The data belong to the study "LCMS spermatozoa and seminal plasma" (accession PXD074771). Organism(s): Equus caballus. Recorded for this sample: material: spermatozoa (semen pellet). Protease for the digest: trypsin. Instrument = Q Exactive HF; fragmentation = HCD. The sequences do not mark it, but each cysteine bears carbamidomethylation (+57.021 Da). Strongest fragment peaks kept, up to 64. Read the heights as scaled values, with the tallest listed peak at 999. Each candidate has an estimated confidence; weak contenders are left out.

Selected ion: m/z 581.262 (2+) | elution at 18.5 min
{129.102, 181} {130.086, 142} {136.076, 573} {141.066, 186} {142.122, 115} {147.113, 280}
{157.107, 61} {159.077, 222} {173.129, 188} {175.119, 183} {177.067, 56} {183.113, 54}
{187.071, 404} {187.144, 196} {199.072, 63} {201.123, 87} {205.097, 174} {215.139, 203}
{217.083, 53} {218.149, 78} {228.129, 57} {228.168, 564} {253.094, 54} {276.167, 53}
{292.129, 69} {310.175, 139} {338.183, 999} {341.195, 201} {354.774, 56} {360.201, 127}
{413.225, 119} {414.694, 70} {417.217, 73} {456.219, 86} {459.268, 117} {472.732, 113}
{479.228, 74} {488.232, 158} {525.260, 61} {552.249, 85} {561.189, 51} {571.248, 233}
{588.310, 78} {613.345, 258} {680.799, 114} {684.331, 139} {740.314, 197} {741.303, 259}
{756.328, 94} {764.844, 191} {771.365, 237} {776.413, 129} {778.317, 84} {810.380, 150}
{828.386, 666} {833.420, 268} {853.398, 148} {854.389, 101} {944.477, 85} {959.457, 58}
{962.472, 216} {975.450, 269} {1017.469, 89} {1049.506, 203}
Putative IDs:
  GEFGSIDDGHK 99%
Elemental formula: C49H72N14O19
Calculated mass: 1160.5098 Da
Share of listed intensity explained: 32%
Bond coverage: 8 of 10
Labelled peaks: 129.10 y1-H2O | 130.09 y1-NH3 | 147.11 y1 | 159.08 a2 | 187.07 b2 | 292.13 internal FGS | 341.20 y3 | 414.69 y8 2+ | 456.22 y4 | 479.23 y9-H2O 2+ | 488.23 y9 2+ | 571.25 y5 | 684.33 y6 | 771.37 y7 | 810.38 y8-H2O | 828.39 y8 | 975.45 y9
Looks chimeric with: LSEGYSIHTR (2+), giving 175.12 y1 | 201.12 b2 | 276.17 y2 | 413.23 y3 | 613.35 y5 | 962.47 y8 | 1049.51 y9